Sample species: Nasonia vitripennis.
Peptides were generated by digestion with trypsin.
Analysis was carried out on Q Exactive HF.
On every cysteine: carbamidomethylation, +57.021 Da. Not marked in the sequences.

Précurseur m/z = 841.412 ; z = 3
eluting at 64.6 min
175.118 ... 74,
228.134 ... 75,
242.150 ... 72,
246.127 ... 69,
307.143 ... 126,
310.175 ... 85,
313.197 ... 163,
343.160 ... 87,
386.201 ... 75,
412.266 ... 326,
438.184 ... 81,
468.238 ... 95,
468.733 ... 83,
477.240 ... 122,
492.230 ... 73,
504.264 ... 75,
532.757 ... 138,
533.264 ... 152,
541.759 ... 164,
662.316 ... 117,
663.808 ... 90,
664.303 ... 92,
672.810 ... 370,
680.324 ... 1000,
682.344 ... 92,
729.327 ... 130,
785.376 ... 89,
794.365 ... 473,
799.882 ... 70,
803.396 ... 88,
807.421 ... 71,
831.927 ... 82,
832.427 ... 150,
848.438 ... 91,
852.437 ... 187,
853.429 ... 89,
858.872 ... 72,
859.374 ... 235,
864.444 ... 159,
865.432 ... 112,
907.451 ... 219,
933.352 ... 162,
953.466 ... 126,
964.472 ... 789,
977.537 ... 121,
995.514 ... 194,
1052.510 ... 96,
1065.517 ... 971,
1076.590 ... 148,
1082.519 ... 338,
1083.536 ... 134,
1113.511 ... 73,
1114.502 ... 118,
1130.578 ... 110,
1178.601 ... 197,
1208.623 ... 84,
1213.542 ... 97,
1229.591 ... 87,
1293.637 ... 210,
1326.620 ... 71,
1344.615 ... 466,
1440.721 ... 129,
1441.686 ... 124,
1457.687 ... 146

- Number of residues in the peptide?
  The peptide has 24 residues.

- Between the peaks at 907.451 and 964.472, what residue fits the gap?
  Subtraction gives 57.021, which matches the residue mass of glycine (G) (57.021).

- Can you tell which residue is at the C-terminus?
  Residue: lysine (K).

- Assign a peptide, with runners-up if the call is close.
  VGRVPGDGNTEFDITGLNPGSEYK
Chance of being right: 99%
Not ruled out: none

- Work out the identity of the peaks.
  228.134 is internal LN; 310.175 is y2; 313.197 is b3; 386.201 is internal TGLN; 412.266 is b4; 468.238 is b10-H2O 2+; 468.733 is b10-NH3 2+; 477.240 is b10 2+; 532.757 is b11-H2O 2+; 533.264 is y10 2+; 541.759 is b11 2+; 662.316 is y6-H2O; 663.808 is b13-H2O 2+; 664.303 is b13-NH3 2+; 672.810 is b13 2+; 680.324 is y6; 785.376 is y14 2+; 794.365 is y7; 799.882 is b16-NH3 2+; 852.437 is b9; 907.451 is y8; 964.472 is y9; 1065.517 is y10; 1082.519 is b11; 1178.601 is y11; 1229.591 is b12; 1293.637 is y12; 1344.615 is b13; 1457.687 is b14

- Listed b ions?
  b3, b4, b9, b10, b11, b12, b13 and b14.

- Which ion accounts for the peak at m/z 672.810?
  The ion observed at m/z 672.810 is b13 2+. It represents the first 13 residues (VGRVPGDGNTEFD), charge 2+.